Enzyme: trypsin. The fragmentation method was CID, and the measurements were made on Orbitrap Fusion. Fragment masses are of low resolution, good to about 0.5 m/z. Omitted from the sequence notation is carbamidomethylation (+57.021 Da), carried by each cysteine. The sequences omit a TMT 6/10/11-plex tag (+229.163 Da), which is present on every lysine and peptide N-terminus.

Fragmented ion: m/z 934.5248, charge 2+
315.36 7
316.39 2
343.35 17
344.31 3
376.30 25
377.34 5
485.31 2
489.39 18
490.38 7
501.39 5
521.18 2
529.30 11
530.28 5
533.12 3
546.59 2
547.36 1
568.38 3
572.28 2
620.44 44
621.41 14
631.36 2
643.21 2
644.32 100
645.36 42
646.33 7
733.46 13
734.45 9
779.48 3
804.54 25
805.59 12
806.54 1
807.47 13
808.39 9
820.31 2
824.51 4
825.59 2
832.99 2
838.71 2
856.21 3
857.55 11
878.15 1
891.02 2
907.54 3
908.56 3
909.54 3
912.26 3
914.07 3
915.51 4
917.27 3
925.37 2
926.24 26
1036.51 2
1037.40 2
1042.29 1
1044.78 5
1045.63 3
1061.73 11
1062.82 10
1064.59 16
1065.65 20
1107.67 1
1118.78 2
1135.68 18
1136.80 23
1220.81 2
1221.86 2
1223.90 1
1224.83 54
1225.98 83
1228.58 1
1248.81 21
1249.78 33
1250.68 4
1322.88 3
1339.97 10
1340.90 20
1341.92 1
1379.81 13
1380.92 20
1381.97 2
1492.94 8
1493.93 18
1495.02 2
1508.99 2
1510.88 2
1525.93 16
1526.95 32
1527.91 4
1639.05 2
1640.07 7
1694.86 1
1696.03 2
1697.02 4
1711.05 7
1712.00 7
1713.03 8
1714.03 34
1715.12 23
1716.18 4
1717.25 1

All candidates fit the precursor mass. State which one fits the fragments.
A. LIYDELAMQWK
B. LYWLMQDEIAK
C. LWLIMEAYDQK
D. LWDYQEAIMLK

D - LWDYQEAIMLK. Matched ions (b and y): 6 for A, 7 for B, 7 for C and 18 for D.

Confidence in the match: secure, 99%
Fragment assignments: 644.32 is b(3), 1224.83 is y(8), 620.44 is y(3), 645.36 is b(3) M+1, 376.30 is y(1), 804.54 is y(5), 1248.81 is b(8), 489.39 is y(2), 1135.68 is b(7), 343.35 is b(1), 1064.59 is b(6), 1525.93 is y(10), 621.41 is y(3) M+1, 1379.81 is b(9), 733.46 is y(4), 807.47 is b(4), 805.59 is y(5) M+1, 529.30 is b(2), 1061.73 is y(7), 1339.97 is y(9), 1492.94 is b(10), 315.36 is a(1), 490.38 is y(2) M+1, 377.34 is y(1) M+1, 530.28 is b(2) M+1, 501.39 is a(2), 907.54 is a(5), 779.48 is a(4), 1220.81 is a(8)